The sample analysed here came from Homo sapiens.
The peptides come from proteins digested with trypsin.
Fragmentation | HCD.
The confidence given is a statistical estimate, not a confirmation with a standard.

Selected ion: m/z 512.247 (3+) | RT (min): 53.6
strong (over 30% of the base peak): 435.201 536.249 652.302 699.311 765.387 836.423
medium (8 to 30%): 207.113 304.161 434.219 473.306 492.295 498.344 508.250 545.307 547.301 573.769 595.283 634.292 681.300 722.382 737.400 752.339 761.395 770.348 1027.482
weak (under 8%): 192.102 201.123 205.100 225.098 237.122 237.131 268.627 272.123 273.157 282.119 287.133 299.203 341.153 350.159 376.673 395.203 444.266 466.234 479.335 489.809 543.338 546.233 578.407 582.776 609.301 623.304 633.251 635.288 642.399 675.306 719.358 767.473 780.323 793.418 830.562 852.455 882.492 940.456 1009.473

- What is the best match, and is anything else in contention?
  (carb)-DIVHSGLAYTMER
Assignment confidence: 0.99

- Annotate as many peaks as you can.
  225.098 internal HS | 268.627 y4^2 | 272.123 b2 | 282.119 internal HSG | 287.133 y2-NH3 | 304.161 y2 | 341.153 y5-H2O^2 | 350.159 y5^2 | 376.673 y6-H2O^2 | 395.203 internal HSGL | 435.201 y3 | 508.250 b4 | 536.249 y4 | 573.769 y10-H2O^2 | 582.776 y10^2 | 595.283 b5 | 623.304 y11-H2O^2 | 634.292 b6-H2O | 652.302 b6 | 681.300 y5-H2O | 699.311 y5 | 752.339 y6-H2O | 765.387 b7 | 770.348 y6 | 836.423 b8 | 940.456 y8 | 1009.473 y9-H2O | 1027.482 y9

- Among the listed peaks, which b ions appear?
  b2, b4, b5, b6, b7 and b8.

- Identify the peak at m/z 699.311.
  Ion y5 is the peak at m/z 699.311: the last 5 residues (YTMER), charge 1+.

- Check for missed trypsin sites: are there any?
  Missed cleavages: none.